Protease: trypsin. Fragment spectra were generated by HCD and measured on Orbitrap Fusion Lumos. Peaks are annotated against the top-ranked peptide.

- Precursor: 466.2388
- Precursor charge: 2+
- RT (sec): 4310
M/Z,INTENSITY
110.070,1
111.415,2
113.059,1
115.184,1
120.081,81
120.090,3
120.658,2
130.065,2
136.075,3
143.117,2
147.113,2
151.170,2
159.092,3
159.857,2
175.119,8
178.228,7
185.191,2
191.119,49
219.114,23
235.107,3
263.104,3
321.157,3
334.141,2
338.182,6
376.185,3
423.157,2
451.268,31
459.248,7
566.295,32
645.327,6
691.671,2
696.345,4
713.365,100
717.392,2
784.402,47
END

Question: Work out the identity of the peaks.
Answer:
| m/z | ion |
|---|---|
| 713.37 | y5 |
| 120.08 | F immonium |
| 191.12 | a2 |
| 784.40 | y6 |
| 566.30 | y4 |
| 451.27 | y3 |
| 219.11 | b2 |
| 175.12 | y1 |
| 338.18 | y2 |
| 321.16 | y2-NH3 |
| 376.19 | FDL internal |
| 263.10 | FD internal |
| 235.11 | FD-CO internal |
| 136.08 | Y immonium |
| 334.14 | AFD internal |

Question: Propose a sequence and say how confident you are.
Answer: FAFDLYR
Match confidence: 0.99